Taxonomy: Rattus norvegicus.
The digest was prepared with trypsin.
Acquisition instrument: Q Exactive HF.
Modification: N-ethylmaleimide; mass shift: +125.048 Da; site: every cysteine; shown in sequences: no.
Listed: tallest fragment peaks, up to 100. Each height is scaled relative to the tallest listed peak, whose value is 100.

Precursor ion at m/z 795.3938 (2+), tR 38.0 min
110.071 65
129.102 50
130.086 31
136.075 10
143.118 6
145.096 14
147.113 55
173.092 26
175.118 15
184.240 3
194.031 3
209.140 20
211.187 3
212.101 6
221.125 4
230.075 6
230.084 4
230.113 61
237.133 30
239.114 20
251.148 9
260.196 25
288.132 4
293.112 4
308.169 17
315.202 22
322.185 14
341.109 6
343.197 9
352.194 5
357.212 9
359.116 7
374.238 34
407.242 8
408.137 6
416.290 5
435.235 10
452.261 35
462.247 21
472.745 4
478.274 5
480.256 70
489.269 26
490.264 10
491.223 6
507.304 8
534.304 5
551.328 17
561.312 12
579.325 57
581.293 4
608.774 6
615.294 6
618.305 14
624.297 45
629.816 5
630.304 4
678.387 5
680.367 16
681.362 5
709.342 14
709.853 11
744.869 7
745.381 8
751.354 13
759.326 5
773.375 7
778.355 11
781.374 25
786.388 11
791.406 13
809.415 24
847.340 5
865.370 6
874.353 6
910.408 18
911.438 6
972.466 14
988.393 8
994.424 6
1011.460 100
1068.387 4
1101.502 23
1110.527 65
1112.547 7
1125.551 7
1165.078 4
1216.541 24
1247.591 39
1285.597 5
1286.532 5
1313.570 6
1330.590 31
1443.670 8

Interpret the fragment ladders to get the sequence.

A precursor at m/z 795.3938 with charge 2+ means a neutral mass of 1588.773 Da.

In the y series, reading runs from the C-terminus and begins at water plus a proton (19.018):
y1 147.113: +128.095 = K
y2 260.196: +113.083 = L/I
y3 374.238: +114.042 = N
y4 489.269: +115.031 = D
y5 618.305: +129.036 = E
y6 781.374: +163.069 = Y
y7 910.408: +129.034 = E
y8 1011.460: +101.052 = T
y9 1110.527: +99.067 = V
y10 1247.591: +137.064 = H
How far from the last y ion to MH+? 342.19 = possibly R + W

For the b series, read from the N-terminus and start from a proton (1.007):
b2 173.092: +172.085 = possibly A + T
b3 230.113: +57.021 = G
b4 343.197: +113.084 = L/I
b5 480.256: +137.059 = H
b6 579.325: +99.069 = V
b7 680.367: +101.042 = T
b8 809.415: +129.048 = E
b9 972.466: +163.051 = Y
b11 1216.541: +244.075 = possibly D + E, or M(+15.99) + P
b12 1330.590: +114.049 = N
b13 1443.670: +113.080 = L/I
Remaining mass between the last b ion and MH+ - H2O: 128.10 = K

That gives {172.085}GLHVTEYEDNLK; these steps do not settle the rest. Read L as L or I.

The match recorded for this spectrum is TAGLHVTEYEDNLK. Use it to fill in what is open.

TA accounts for the 172.085 gap (calc. 172.085).
The whole peptide comes to 1588.773 Da, against 1588.773 measured.

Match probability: 99%
Fragment ions: 110.07 Imm-H, 129.10 y(1)-H2O, 130.09 y(1)-NH3, 136.08 Imm-Y, 145.10 a(2), 147.11 y(1), 173.09 b(2), 209.14 internal HV-CO, 212.10 b(3)-H2O, 230.08 internal DN, 230.11 b(3), 237.13 internal HV, 251.15 internal LH, 260.20 y(2), 293.11 internal EY, 308.17 internal GLH, 315.20 a(4), 341.11 internal EDN-H2O, 343.20 b(4), 357.21 y(3)-NH3, 359.12 internal EDN, 374.24 y(3), 407.24 internal GLHV, 408.14 internal YED, 452.26 a(5), 462.25 b(5)-H2O, 480.26 b(5), 489.27 y(4), 551.33 a(6), 561.31 b(6)-H2O, 579.33 b(6), 608.77 b(11)++, 615.29 y(10)-H2O++, 618.31 y(5), 624.30 y(10)++, 680.37 b(7), 709.34 y(12)++, 744.87 y(13)++, 781.37 y(6), 786.39 p-H2O++, 791.41 b(8)-H2O, 809.42 b(8), 910.41 y(7), 972.47 b(9), 994.42 y(8)-NH3, 1011.46 y(8), 1110.53 y(9), 1216.54 b(11), 1247.59 y(10), 1313.57 b(12)-NH3, 1330.59 b(12), 1443.67 b(13)